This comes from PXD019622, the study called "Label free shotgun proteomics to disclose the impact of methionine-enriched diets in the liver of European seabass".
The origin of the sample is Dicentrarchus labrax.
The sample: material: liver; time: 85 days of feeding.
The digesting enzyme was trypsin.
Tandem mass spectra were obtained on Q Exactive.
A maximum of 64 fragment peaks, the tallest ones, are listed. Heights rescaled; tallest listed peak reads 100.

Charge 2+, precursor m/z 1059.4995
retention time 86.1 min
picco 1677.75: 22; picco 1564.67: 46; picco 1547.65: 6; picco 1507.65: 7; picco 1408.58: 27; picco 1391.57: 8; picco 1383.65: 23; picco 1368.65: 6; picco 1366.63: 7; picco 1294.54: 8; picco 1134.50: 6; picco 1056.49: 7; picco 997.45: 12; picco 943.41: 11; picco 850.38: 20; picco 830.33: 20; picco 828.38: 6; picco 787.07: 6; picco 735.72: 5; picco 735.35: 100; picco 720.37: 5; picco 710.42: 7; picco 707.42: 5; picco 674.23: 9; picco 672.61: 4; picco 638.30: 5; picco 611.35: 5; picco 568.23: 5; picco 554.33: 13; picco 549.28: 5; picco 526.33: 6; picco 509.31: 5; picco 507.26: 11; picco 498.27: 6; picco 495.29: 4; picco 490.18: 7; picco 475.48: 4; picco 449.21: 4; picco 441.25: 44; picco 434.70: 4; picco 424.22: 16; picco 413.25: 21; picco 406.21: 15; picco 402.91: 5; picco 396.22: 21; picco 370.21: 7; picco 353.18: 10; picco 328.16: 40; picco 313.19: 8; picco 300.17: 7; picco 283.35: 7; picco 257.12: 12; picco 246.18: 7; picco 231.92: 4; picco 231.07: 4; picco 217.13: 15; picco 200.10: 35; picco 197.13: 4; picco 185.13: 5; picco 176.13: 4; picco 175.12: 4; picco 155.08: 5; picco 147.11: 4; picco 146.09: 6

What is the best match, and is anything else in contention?
  AGAQIIGVNC(cam)HFDPMTC(cam)VK 99%

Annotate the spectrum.
y1 (147.11), b3 (200.10), y2 (246.18), internal-GAQ (257.12), a4 (300.17), internal-AQI (313.19), b4 (328.16), internal-GAQI (370.21), y3 (406.21), a5 (413.25), b5-NH3 (424.22), b5 (441.25), internal-PMTC(cam) (490.18), y4 (507.26), a6 (526.33), b6 (554.33), b7 (611.35), y5 (638.30), b8 (710.42), y6 (735.35), y7 (850.38), y8 (997.45), y9 (1134.50), y10 (1294.54), b13-NH3 (1366.63), b13 (1383.65), y11 (1408.58), y12 (1507.65), y13-NH3 (1547.65), y13 (1564.67), y14 (1677.75)

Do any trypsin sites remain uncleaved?
No.

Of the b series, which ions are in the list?
b3, b4, b5, b6, b7, b8 and b13.

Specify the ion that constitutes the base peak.
The identity of the m/z 735.35 peak is y6: the last 6 residues (PMTCVK), charge 1+.